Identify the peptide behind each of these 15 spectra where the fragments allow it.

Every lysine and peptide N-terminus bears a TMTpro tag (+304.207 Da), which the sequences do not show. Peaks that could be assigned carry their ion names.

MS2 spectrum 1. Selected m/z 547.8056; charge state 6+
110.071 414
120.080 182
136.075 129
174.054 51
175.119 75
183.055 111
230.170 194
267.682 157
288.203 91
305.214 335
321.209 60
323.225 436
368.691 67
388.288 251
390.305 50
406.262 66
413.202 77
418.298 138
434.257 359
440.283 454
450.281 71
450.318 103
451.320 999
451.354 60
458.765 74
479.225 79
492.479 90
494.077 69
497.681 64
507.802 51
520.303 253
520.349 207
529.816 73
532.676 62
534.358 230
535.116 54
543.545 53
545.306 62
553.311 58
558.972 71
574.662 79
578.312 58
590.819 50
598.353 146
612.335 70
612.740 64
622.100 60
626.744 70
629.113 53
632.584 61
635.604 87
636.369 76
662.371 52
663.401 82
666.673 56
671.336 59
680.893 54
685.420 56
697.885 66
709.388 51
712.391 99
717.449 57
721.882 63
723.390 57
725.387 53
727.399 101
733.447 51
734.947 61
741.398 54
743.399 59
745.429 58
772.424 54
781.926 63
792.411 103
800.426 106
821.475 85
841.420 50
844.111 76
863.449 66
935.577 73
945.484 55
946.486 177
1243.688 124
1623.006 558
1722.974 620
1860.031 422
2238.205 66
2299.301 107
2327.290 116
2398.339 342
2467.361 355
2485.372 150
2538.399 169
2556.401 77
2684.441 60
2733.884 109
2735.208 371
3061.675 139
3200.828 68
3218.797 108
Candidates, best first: no confident match

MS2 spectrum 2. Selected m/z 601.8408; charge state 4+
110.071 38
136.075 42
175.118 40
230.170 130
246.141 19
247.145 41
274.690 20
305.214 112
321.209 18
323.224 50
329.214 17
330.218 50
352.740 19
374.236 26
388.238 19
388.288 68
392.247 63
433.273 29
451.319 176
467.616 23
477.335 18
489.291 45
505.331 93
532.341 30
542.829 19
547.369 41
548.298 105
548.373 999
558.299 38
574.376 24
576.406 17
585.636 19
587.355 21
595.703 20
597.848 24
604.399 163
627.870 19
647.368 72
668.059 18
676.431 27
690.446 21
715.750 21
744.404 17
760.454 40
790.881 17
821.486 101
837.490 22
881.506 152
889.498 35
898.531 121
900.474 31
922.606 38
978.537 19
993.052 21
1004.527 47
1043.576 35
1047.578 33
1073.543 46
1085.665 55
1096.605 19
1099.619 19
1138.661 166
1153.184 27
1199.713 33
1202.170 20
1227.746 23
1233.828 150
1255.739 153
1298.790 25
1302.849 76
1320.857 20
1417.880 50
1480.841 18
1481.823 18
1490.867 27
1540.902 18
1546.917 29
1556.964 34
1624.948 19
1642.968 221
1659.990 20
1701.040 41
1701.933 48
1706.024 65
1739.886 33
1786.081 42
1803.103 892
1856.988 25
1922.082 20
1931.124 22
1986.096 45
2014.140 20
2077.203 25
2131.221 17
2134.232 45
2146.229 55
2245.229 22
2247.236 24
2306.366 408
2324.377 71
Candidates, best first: unassigned

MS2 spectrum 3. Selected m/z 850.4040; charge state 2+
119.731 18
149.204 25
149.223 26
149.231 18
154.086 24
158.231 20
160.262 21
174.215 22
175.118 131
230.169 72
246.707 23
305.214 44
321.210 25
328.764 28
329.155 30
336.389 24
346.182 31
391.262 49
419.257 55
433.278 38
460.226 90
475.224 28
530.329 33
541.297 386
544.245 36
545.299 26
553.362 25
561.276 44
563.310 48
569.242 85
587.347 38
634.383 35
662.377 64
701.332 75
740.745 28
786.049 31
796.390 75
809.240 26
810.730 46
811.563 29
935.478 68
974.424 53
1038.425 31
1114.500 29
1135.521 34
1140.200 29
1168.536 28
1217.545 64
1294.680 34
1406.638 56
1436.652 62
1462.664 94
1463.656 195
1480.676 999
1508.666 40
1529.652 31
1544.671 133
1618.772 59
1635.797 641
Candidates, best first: no peptide assigned

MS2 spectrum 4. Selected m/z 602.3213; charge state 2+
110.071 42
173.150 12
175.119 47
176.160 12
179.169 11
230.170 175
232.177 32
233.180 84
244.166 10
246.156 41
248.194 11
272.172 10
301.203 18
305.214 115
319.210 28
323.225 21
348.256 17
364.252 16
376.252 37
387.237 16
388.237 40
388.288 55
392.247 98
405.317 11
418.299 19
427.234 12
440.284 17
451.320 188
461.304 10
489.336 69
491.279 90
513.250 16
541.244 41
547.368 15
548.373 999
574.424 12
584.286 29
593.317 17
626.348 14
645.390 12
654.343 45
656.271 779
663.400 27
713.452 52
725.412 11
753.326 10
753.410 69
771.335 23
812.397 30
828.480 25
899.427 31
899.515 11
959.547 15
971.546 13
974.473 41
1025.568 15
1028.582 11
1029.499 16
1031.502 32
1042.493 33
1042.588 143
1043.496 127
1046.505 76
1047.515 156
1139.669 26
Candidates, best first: no peptide assigned

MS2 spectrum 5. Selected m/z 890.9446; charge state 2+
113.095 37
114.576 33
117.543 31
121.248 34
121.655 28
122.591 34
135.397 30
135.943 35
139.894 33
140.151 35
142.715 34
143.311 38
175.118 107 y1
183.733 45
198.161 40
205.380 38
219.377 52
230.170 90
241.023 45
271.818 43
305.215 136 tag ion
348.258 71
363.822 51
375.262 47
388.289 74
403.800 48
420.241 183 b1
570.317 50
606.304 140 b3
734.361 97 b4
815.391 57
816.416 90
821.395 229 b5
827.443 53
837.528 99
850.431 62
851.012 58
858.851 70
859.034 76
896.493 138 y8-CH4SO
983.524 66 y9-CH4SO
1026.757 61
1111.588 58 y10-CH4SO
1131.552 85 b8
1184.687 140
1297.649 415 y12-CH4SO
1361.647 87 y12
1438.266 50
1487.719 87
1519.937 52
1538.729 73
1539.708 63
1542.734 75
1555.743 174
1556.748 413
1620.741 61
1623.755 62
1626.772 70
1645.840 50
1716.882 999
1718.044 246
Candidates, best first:
1. DGEQSPNVSLM[Oxidation]QR (prob. 70%)
2. anything else (prob. 30%)

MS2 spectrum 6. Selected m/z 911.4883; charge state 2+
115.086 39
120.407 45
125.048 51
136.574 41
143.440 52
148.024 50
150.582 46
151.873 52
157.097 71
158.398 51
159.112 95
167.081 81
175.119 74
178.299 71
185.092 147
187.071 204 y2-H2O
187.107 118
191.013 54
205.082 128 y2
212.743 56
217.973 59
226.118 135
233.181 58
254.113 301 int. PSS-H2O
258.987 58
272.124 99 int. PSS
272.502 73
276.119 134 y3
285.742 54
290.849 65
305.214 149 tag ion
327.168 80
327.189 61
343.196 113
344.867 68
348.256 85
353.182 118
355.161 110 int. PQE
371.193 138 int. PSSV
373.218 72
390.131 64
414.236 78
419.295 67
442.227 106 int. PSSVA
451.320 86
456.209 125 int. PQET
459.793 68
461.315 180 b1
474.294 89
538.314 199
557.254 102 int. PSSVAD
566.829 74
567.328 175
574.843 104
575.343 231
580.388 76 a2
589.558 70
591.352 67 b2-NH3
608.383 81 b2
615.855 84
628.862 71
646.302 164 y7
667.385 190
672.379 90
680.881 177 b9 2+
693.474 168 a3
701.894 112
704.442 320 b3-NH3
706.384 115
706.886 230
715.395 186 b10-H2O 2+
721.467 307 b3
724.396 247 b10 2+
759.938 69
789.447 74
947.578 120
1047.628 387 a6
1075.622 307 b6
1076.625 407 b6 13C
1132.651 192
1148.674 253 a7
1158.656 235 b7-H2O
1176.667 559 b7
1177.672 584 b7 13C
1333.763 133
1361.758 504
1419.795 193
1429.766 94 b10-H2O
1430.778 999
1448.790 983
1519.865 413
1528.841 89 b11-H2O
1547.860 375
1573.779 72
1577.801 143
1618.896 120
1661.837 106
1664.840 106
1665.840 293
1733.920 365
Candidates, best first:
1. RFLPQETPSSVADA (prob. 95%)
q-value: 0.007

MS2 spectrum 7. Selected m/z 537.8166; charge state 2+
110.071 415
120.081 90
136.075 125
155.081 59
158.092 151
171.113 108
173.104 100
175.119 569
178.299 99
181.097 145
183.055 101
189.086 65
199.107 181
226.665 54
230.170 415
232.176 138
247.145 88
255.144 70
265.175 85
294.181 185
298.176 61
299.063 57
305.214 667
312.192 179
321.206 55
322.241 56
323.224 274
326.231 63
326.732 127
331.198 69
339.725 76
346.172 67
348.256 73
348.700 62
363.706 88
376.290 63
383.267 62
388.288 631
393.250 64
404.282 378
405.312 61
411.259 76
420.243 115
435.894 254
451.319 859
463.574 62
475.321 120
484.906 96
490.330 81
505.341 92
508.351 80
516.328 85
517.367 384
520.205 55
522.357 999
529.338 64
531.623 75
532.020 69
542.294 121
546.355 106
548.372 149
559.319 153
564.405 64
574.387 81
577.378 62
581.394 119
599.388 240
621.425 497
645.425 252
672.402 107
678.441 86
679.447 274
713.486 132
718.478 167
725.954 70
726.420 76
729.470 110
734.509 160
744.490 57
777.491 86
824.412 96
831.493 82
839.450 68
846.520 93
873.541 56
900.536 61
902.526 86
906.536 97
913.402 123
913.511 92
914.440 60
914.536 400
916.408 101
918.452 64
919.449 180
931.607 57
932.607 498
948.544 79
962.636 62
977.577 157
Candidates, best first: unknown

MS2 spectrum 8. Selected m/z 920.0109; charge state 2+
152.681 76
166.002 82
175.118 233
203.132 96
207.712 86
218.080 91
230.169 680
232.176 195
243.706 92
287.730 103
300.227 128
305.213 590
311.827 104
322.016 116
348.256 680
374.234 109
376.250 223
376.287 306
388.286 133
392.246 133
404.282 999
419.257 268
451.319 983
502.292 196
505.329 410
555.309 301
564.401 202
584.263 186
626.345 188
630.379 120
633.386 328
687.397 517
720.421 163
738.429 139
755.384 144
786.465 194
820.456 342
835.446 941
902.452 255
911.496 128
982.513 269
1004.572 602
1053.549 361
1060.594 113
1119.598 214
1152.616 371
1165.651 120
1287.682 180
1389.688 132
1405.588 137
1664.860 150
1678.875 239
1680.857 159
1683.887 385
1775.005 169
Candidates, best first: no peptide assigned

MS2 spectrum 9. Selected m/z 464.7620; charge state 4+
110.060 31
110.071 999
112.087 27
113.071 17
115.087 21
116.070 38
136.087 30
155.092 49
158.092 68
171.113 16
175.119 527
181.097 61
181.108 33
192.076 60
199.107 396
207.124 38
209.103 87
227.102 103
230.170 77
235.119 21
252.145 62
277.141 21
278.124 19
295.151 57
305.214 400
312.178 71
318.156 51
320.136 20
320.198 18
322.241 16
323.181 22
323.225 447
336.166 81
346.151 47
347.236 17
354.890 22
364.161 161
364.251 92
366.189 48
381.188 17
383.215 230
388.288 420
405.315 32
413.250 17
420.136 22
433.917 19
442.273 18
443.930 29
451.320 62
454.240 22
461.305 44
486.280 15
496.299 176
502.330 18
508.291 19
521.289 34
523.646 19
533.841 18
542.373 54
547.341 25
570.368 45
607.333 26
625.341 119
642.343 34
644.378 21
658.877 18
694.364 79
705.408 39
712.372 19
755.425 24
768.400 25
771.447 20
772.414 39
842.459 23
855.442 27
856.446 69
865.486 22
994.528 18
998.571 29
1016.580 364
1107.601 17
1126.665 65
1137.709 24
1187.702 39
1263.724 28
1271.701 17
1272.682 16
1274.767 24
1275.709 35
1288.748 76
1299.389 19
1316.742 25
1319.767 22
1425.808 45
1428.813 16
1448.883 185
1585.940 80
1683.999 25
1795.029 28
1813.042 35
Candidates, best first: unknown

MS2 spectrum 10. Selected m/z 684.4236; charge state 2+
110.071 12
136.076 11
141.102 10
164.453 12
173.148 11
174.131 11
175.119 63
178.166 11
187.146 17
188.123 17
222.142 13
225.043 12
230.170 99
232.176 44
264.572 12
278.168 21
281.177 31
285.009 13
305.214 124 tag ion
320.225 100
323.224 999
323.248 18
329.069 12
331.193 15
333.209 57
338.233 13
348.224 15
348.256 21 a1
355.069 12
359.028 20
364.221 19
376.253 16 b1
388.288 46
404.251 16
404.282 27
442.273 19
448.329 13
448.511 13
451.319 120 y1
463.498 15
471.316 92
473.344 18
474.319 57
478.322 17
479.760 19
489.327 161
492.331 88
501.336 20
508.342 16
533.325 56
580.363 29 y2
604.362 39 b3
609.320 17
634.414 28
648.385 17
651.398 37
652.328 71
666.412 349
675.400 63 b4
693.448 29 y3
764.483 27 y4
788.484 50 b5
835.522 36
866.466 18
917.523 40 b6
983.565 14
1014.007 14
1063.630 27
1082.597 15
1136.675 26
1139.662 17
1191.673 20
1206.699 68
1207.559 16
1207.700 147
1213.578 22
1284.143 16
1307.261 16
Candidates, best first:
1. ALDAIEK (prob. 80%)
2. anything else (prob. 20%)

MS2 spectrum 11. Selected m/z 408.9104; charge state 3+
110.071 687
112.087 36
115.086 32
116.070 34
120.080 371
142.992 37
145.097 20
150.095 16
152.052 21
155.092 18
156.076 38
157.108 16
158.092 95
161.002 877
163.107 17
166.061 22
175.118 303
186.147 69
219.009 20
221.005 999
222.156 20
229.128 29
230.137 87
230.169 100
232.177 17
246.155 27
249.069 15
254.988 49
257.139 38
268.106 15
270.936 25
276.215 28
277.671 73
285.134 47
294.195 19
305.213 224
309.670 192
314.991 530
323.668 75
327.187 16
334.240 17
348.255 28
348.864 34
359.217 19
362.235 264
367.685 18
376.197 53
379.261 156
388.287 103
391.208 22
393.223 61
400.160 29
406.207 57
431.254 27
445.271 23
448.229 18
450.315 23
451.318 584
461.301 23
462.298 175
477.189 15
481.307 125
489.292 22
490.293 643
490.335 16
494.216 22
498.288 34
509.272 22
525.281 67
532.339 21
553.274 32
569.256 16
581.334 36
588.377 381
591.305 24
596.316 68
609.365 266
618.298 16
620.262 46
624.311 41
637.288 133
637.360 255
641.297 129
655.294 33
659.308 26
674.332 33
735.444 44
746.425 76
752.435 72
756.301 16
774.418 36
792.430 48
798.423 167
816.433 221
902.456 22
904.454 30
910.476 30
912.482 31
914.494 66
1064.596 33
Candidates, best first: no peptide assigned

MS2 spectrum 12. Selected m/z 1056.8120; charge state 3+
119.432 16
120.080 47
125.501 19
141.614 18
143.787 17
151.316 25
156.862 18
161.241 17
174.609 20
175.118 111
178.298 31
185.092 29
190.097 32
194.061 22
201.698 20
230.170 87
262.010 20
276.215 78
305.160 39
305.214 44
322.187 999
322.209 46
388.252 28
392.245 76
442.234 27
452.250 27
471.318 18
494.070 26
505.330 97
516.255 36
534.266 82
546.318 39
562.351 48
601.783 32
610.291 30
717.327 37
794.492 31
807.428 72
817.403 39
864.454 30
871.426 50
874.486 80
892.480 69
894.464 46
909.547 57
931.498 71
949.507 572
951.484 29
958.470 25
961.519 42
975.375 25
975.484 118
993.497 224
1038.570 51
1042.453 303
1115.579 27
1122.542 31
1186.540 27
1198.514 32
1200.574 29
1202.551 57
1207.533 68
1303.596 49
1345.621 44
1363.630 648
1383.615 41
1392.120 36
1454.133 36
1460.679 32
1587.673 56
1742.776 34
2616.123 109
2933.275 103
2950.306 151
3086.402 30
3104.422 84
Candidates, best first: no peptide assigned

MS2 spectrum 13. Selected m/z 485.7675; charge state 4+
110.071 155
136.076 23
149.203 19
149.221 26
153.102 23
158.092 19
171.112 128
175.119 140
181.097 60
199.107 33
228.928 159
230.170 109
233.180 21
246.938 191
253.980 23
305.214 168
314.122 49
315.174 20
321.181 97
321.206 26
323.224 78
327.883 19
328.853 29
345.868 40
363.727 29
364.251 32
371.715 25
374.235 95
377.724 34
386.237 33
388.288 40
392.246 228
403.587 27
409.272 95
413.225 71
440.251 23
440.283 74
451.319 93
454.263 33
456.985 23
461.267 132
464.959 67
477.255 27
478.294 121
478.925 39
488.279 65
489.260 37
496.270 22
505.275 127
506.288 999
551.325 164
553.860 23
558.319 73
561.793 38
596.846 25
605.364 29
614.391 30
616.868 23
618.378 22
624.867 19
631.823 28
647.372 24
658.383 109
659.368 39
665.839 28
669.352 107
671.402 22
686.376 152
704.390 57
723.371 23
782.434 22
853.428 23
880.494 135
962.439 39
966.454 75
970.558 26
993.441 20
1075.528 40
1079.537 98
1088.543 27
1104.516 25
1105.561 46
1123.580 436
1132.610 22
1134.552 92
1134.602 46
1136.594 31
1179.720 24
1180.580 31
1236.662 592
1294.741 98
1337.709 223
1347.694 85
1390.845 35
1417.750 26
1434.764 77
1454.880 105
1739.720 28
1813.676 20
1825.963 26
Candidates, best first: unknown

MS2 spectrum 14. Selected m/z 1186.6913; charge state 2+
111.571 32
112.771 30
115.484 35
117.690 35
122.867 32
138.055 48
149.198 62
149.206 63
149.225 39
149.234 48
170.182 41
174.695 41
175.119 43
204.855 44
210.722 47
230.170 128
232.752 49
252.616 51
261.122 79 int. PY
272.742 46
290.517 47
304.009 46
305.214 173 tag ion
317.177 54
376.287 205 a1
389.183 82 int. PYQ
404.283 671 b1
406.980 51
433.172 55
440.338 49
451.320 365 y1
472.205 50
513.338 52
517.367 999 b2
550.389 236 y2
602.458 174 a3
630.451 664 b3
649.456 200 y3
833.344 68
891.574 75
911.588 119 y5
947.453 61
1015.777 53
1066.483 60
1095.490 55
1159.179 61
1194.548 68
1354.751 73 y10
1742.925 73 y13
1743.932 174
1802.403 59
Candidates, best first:
1. VLIPYQGPSSDYVVVK (prob. 90%)
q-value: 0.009

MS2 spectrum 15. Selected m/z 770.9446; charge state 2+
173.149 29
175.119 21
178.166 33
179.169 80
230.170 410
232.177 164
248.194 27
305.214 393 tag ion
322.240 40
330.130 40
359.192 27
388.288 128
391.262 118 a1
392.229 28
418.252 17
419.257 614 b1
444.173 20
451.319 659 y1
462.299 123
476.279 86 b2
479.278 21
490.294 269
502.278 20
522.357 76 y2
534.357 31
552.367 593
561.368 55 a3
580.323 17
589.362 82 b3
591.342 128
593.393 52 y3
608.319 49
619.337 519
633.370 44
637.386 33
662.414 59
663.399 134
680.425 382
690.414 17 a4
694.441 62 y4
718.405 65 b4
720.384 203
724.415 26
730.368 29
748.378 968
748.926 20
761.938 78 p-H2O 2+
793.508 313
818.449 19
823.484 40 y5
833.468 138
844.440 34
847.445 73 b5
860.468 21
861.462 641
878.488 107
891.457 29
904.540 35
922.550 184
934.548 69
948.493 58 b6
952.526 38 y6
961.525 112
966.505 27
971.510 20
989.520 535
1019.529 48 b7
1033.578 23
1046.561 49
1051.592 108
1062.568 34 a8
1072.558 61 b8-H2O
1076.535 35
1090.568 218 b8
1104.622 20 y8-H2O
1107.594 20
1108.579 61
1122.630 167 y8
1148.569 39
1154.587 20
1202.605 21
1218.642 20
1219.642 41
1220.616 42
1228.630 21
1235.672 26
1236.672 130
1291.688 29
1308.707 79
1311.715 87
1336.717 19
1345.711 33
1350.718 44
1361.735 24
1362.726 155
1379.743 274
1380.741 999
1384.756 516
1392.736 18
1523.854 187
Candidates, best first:
1. NGIEETAAK (prob. 95%)
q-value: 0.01
Probable second peptide in the scan: NAEELQTK (2+, m/z 770.94): 490.29 is b2, 552.37 is y2, 619.34 is b3, 680.43 is y3, 748.38 is b4, 793.51 is y4, 861.46 is b5, 922.55 is y5, 989.52 is b6, 1051.59 is y6

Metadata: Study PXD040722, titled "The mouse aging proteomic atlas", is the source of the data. Sample species: Mus musculus. Protein cleavage by trypsin. Acquired on Orbitrap Fusion Lumos.